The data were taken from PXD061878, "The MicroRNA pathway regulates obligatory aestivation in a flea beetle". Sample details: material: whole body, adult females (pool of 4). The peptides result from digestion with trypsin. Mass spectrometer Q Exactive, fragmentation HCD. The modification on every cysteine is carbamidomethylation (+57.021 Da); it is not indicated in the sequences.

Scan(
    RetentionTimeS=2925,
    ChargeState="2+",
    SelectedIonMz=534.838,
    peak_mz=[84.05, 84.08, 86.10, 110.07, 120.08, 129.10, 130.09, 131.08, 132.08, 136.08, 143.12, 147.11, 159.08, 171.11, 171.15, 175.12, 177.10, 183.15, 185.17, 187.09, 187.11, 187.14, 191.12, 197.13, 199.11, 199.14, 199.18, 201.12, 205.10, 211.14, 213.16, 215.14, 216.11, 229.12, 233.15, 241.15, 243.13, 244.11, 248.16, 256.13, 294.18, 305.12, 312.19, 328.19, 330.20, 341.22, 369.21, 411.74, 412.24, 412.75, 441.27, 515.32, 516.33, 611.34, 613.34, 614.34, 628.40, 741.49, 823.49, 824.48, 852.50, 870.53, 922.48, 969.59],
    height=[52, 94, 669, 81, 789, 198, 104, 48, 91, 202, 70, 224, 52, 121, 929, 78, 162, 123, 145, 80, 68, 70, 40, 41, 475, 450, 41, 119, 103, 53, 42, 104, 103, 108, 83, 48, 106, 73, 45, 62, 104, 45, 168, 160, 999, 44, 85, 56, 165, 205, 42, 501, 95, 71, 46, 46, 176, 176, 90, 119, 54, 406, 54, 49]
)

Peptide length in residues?
The peptide has 10 residues.

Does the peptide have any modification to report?
No, none.

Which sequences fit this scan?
{"VVELLPSALK": 0.99}

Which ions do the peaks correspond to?
171.15 = a2, 86.10 = L/I immonium, 515.32 = y5, 199.14 = b2, 870.53 = y8, 147.11 = y1, 129.10 = y1-H2O, 741.49 = y7, 628.40 = y6, 328.19 = b3, 130.09 = y1-NH3, 84.08 = K-NH3 immonium, 369.21 = internal LPSA, 256.13 = internal PSA, 84.05 = E-H2O immonium, 441.27 = b4

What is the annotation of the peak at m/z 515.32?
Identity of m/z 515.32: y5 - the last 5 residues (PSALK), charge 1+.

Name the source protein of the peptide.
DZF domain-containing protein (PSYICH_LOCUS7988, A0A9P0CZX7), residues 592 to 601.